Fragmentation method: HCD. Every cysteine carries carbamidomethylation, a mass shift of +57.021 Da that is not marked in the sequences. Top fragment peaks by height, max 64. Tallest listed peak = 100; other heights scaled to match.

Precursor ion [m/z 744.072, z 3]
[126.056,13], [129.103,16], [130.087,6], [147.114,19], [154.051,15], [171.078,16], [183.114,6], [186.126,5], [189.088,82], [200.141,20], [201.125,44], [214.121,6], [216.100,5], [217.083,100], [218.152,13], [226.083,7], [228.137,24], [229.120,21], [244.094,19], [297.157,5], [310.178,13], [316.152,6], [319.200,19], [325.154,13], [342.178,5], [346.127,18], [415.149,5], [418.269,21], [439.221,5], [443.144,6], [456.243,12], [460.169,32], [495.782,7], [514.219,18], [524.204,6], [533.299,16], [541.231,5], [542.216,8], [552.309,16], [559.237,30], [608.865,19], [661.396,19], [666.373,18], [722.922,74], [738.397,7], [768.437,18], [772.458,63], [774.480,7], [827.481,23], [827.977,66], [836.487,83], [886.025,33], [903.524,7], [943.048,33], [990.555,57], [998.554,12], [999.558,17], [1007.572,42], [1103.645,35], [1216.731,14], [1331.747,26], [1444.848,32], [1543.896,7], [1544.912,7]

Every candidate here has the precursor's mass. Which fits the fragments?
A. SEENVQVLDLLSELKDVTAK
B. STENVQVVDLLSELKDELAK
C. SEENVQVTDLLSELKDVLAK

Best fit: A
Matched b and y ions stand at 27 for A, 3 for B and 14 for C.

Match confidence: 0.99
Annotation:
ion	m/z
y1	147.114
y2	218.152
y3	319.200
y4	418.269
y5	533.299
y6	661.396
y7	774.480
y8	903.524
y9	990.555
y9++	495.782
y10	1103.645
y11	1216.731
y11++	608.865
y12	1331.747
y12++	666.373
y13	1444.848
y13++	722.922
y14	1543.896
y14++	772.458
y15++	836.487
y16++	886.025
y17++	943.048
y18++	1007.572
b2	217.083
b3	346.127
b4	460.169
b5	559.237
y1-H2O	129.103
y1-NH3	130.087
y2-H2O	200.141
y2-NH3	201.125
y15-H2O++	827.481
y15-NH3++	827.977
y18-H2O++	998.554
b4-NH3	443.144
b5-H2O	541.231
b5-NH3	542.216
a2	189.088
p-NH3+++	738.397
internal NV-CO	186.126
internal NV	214.121
internal EN-CO	216.100
internal EN-H2O	226.083
internal VQ	228.137
internal LD	229.120
internal EN	244.094
internal DVT	316.152
internal NVQ	342.178
y14 13C	1544.912